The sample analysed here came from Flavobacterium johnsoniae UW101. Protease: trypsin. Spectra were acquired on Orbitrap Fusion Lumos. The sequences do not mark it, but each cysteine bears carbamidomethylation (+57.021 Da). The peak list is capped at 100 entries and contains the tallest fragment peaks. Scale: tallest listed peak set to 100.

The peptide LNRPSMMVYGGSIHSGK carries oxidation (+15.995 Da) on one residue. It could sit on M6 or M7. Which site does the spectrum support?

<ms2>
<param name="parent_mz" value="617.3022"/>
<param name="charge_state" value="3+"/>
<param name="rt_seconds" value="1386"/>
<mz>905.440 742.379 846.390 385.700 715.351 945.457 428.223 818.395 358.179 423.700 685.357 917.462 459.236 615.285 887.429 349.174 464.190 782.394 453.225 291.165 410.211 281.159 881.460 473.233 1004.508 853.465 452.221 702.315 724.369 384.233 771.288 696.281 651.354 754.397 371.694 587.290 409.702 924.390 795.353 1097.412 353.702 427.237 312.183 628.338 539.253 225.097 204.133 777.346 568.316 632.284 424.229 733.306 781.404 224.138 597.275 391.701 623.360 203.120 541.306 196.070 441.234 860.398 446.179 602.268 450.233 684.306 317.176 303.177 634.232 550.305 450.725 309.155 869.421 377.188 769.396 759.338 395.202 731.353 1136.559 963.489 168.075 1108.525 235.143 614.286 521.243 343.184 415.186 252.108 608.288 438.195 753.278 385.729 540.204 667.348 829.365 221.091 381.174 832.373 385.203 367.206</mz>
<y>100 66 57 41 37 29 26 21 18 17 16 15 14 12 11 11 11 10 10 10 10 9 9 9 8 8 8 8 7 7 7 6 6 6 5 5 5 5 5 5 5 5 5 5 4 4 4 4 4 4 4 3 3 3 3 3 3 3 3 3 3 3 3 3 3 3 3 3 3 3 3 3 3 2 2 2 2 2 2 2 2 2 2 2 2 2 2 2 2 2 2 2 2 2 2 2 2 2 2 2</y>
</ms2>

Evidence: b6^2+ at 358.179 and b6 at 715.351. Fits M6. Does not fit M7. It is on M6, making the peptide LNRPSM[+15.9949]MVYGGSIHSGK.

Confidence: very high
Peak labels:
* 204.133 = y2
* 221.091 = YG internal
* 225.097 = HS internal
* 291.165 = y3
* 343.184 = y7^2+
* 349.174 = b6-18^2+
* 358.179 = b6^2+
* 367.206 = b3-17
* 371.694 = y8^2+
* 384.233 = b3
* 395.202 = GSIH internal
* 410.211 = y4-18
* 415.186 = b7-17^2+
* 423.700 = b7^2+
* 428.223 = y4
* 453.225 = y9^2+
* 473.233 = b8^2+
* 541.306 = y5
* 550.305 = b5-18
* 568.316 = b5
* 628.338 = y6
* 651.354 = b6-64
* 667.348 = y7-18
* 685.357 = y7
* 715.351 = b6
* 724.369 = y8-18
* 742.379 = y8
* 782.394 = b7-64
* 818.395 = a7
* 829.365 = b7-17
* 846.390 = b7
* 860.398 = y16-17^2+
* 881.460 = b8-64
* 887.429 = y9-18
* 905.440 = y9
* 917.462 = a8
* 945.457 = b8
* 1004.508 = y10
* 1108.525 = b9